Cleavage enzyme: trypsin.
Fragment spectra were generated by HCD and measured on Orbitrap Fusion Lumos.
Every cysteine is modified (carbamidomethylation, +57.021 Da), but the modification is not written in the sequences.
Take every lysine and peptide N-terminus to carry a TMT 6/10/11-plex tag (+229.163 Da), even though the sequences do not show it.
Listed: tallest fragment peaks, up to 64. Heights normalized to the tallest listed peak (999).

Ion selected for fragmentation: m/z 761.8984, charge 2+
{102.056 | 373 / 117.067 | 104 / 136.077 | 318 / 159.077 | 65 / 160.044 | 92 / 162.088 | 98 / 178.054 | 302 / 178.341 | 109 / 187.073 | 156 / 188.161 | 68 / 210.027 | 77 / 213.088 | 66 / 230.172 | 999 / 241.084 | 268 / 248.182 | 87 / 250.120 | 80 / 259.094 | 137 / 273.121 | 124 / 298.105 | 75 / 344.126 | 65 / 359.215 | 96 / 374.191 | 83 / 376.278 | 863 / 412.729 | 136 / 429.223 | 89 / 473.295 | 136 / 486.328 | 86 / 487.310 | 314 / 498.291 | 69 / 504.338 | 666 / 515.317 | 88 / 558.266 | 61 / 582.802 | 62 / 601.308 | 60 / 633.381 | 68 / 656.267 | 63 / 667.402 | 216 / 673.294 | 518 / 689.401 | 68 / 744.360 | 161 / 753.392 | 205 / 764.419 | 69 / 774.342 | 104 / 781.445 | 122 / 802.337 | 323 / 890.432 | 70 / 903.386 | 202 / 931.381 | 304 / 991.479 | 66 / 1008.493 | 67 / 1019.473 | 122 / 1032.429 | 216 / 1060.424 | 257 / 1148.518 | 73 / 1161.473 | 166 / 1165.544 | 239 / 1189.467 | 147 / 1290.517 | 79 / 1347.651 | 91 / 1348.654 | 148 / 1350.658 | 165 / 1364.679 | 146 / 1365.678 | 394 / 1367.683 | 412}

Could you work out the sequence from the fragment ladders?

Precursor at m/z 761.8984 and 2+, hence neutral mass 1521.782 Da.

From a start of water plus a proton (19.018), the y ions read from the C-terminal end:
y1 376.278: +357.260 = K(+229.16)
y2 504.338: +128.060 = Q
y3 633.381: +129.043 = E
y 1008.493: +375.112 = a stretch that the mass alone does not identify
From the last y ion to the intact peptide (MH+): 514.30 = a gap that may be E + R, or V + W, after taking off the terminal +229.16 (this step gives no order)

b series from the N-terminal end, starting value H+ (1.007):
b1 359.215: +358.208 = E with the terminal +229.16
b2 515.317: +156.102 = R
b 890.432: +375.115 = a stretch that the mass alone does not identify
b 1019.473: +129.041 = E
Difference between MH+ less water and the last b ion: 485.31 = a gap that may be K(+229.16) + Q (this step gives no order)

These steps get as far as ER{375.115}EQK, leaving the gaps open.

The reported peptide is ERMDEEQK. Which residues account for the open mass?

375.115 Da is MDE, whose residues add up to 375.110.
Peptide mass: 1521.786 Da (calculated).

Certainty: confident
Labelled peaks:
ion	m/z
y(1)	376.28
y(2)	504.34
y(3)	633.38
y(6)	1008.49
y(7)^2+	582.80
b(1)	359.22
b(2)	515.32
b(5)	890.43
b(6)	1019.47
y(2)-H2O	486.33
y(2)-NH3	487.31
b(2)-NH3	498.29
b(4)-NH3	744.36
a(6)	991.48
precursor-NH3^2+	753.39
immonium E	102.06
tag ion	230.17